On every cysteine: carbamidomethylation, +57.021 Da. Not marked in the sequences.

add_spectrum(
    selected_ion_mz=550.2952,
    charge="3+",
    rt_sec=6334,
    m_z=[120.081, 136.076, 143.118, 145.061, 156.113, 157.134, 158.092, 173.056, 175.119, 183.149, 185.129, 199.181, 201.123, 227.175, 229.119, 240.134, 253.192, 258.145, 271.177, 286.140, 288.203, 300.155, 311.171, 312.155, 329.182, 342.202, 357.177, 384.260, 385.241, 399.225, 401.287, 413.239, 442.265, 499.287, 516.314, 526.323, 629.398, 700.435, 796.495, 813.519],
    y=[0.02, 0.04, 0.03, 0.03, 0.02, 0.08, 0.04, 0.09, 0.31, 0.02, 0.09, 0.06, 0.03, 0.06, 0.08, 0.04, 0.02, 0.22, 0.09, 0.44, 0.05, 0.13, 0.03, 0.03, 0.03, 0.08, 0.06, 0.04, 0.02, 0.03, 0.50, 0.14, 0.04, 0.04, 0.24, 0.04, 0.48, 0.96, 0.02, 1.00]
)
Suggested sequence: VYGNPILTMVEGEVK
Est. probability: 0.60
Next best: none
Measured neutral mass: 1647.864 Da
Peaks accounted for: {"immonium Y": 136.08}
Another precursor seems to contribute: DGILAIDLLR (2+, m/z 549.83): b2 173.06, y1 175.12, b3 286.14, y2 288.20, b4 399.23, y3 401.29, y4 516.31, y5 629.40, y6 700.44, y7 813.52

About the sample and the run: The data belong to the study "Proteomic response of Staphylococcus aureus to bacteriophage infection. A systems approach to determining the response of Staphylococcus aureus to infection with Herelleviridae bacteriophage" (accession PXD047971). Sample from Staphylococcus aureus. Recorded for this sample: strain: SA191REV (sequence type 239); material: cells; medium: LB. The protein sample was treated with trypsin for digestion. The experiment used Q Exactive HF as its mass spectrometer.